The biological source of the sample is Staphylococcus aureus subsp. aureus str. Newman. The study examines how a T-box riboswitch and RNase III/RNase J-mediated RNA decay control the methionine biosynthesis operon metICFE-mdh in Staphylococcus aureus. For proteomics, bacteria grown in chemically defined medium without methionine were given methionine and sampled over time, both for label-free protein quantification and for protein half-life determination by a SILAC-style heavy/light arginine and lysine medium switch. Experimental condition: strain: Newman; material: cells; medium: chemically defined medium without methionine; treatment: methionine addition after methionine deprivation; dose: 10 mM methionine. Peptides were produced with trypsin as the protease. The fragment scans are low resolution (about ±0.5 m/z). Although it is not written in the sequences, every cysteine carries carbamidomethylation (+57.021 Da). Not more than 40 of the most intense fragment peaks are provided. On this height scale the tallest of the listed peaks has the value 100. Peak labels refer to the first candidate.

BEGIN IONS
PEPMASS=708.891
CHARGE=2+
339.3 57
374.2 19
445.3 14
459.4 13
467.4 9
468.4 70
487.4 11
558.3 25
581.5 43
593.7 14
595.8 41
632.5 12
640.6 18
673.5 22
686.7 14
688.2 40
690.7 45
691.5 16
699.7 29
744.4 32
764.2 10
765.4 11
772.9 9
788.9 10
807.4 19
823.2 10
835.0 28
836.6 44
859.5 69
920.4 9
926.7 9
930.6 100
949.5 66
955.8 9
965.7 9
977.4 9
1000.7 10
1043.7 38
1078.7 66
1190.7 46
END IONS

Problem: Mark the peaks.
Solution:
  339.3 y3 +PGR(+10.01)
  468.4 y4 +E
  581.5 y5 +I
  744.4 y6 +Y
  859.5 y7 +D
  930.6 y8 +A
  1043.7 y9 +I
  1190.7 y10 +F
  595.8 y10 2+
  374.2 b3 +LIF
  487.4 b4 +I
  673.5 b6 +AD
  836.6 b7 +Y
  949.5 b8 +I
  1078.7 b9 +E
  459.4 a4

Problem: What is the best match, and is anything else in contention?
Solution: LIFIADYIEPGR(+10.01)
Estimated confidence: 99%
Close rivals: n/a